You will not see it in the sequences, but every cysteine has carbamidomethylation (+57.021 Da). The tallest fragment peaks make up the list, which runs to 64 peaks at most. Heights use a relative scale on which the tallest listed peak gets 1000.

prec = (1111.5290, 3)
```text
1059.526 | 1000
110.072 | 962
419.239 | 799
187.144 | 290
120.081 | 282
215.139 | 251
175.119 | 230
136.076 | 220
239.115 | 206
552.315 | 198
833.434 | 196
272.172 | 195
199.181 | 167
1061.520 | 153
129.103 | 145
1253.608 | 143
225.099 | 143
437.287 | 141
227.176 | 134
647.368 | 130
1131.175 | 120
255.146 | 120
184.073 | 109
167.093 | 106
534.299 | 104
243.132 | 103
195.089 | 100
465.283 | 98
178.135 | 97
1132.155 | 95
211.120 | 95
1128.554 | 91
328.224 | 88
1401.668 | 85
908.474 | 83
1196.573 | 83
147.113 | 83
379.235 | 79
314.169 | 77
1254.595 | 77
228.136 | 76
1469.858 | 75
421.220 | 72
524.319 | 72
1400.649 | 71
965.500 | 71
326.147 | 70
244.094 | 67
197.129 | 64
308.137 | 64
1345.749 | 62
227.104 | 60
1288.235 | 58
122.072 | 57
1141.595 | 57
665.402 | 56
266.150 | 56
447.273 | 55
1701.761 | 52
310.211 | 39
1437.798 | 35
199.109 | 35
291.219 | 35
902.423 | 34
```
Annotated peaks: [(175.119, "y1 +R"), (272.172, "y2 +P"), (419.239, "y3 +F"), (833.434, "y6 +WLD"), (1059.526, "y8 +PE"), (1196.573, "y9 +H"), (1253.608, "y10 +G"), (1400.649, "y11 +F"), (1701.761, "y14 +GN[Deamidated]E"), (227.176, "b2 +LL"), (328.224, "b3 +T"), (465.283, "b4 +H"), (552.315, "b5 +S"), (665.402, "b6 +L"), (908.474, "b9 +GGE"), (965.500, "b10 +G"), (1128.554, "b11 +Y"), (902.423, "b17(2+)"), (255.146, "y2-NH3"), (310.211, "b3-H2O"), (447.273, "b4-H2O"), (534.299, "b5-H2O"), (199.181, "a2"), (437.287, "a4"), (524.319, "a5"), (167.093, "internal-GH-CO"), (187.144, "internal-LT-CO"), (195.089, "internal-GH"), (197.129, "internal-LT-H2O"), (199.109, "internal-PE-CO"), (211.120, "internal-TH-CO"), (215.139, "internal-LT"), (225.099, "internal-HS"), (227.104, "internal-PE"), (228.136, "internal-LN"), (239.115, "internal-TH"), (244.094, "internal-GGE"), (308.137, "internal-THS-H2O"), (326.147, "internal-THS"), (110.072, "immonium H"), (120.081, "immonium F"), (136.076, "immonium Y")]
Candidates, best first: {"LLTHSLGGEGYLNFEGN[Deamidated]EFGHPEWLDFPR": "leaning, 70%", "LLTHSLGGEGYLNFEGNEFGHPEWLDFPR selected as M+1": "doubtful, 5%"}
Deamidation and a 13C precursor both add about 1 Da.
Measured neutral mass: 3331.565 Da

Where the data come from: Taxonomy: Neurospora crassa. Experimental condition: strain: FGSC 2489; genotype: wild type; medium: Vogel's salts, pre-grown on 2% sucrose; treatment: D-galacturonic acid + L-rhamnose; dose: 1 mM each; time: 2 minute. Proteins were proteolysed with trypsin. Acquisition was done on Q Exactive.